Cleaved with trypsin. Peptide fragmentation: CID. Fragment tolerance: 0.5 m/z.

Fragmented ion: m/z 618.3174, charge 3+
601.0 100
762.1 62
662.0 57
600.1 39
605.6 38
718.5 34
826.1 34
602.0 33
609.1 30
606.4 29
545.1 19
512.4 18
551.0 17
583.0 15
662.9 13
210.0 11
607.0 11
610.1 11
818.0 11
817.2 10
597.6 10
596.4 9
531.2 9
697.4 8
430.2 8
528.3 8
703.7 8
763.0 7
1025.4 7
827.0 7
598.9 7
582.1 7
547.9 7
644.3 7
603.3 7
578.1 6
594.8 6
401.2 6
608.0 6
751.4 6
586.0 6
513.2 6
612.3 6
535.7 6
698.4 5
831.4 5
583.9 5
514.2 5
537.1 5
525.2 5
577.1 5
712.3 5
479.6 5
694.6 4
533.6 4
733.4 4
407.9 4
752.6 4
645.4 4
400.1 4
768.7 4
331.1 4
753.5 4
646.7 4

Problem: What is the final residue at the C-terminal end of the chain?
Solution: Arginine (R)

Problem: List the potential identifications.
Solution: SDQSLIDHPDTTLLAAR
Estimated probability: 99%
Other contenders: none in contention

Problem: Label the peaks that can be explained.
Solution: [(331.1, "b(3)"), (400.1, "b(4)-H2O"), (401.2, "b(4)-NH3"), (430.2, "y(4)"), (531.2, "b(5)"), (547.9, "y(10) 2+"), (551.0, "y(15) 3+"), (596.4, "b(11)-H2O 2+ or y(11)-H2O 2+"), (605.6, "y(11) 2+ or b(11) 2+"), (662.0, "y(12) 2+"), (712.3, "b(13) 2+"), (718.5, "y(13) 2+"), (762.1, "y(14) 2+"), (826.1, "y(15) 2+")]

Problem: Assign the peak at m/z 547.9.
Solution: The annotation at m/z 547.9 is y(10) 2+, which stands for the last 10 residues (HPDTTLLAAR), charge 2+.

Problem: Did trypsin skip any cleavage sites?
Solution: Missed sites: 0.